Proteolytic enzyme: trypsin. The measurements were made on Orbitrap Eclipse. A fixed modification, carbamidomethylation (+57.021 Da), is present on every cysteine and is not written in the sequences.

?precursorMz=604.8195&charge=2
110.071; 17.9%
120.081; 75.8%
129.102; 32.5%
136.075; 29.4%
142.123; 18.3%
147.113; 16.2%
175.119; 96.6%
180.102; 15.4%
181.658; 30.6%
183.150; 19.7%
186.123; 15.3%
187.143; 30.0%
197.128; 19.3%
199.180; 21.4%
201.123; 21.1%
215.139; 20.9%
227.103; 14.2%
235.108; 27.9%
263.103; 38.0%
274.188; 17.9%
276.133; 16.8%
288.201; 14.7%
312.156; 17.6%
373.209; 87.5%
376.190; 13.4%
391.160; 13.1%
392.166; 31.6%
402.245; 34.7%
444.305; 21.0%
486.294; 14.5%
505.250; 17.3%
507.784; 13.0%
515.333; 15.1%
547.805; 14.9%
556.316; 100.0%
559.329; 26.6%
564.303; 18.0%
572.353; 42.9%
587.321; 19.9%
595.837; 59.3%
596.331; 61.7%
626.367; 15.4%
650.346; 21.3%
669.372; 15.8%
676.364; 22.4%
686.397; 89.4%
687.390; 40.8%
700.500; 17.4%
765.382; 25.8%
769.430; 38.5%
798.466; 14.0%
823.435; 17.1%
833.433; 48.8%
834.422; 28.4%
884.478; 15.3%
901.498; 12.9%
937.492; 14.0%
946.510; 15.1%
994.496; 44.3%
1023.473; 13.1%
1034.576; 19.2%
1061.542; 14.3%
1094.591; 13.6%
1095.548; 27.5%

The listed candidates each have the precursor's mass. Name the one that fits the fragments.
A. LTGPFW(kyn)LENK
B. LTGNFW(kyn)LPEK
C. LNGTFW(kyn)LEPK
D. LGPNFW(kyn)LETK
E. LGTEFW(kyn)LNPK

Candidate B. The b and y ions that match come to 5 for A, 8 for B, 6 for C, 2 for D and 3 for E.

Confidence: 0.90
Annotation: immonium F = 120.081, y1-H2O = 129.102, y1 = 147.113, a2 = 187.143, b2-H2O = 197.128, b2 = 215.139, y3 = 373.209, y4 = 486.294, y5 = 676.364, y6 = 823.435, y8 = 994.496, y9 = 1095.548